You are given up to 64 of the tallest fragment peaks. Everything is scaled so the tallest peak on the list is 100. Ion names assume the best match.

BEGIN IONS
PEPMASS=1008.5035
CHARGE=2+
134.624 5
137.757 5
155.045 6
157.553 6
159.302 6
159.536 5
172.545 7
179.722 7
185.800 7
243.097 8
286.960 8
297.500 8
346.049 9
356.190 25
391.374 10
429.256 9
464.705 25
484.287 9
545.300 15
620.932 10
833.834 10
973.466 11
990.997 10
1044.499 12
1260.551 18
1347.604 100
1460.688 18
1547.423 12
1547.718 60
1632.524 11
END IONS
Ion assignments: 545.300: y4, 973.466: y8, 1044.499: y9, 1347.604: y12, 1460.688: y13, 1547.718: y14, 356.190: b3
Peptide: LNQLSISSEANAQDIEQR [fairly high, 90%]
Calculated monoisotopic mass: 2014.9920 Da
Precursor mass error: +0.2 ppm
Backbone bonds with an ion: 7 of 17
Observed mass: 2014.992 Da

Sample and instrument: The sample analysed here came from Arabidopsis thaliana. Soluble leaf proteins immunoprecipitated with anti-YFP µMACS beads; TCA precipitation, microwave trypsin digestion, optional Phoenix cleanup; nanoAcquity C18 90-min gradient, Q Exactive DDA top12 HCD; MaxQuant. Experimental condition: strain: Col-0; extract: anti-YFP co-immunoprecipitate. The peptides come from proteins digested with trypsin. Instrument: Q Exactive. Note that fragments of known charge are reported as if singly charged.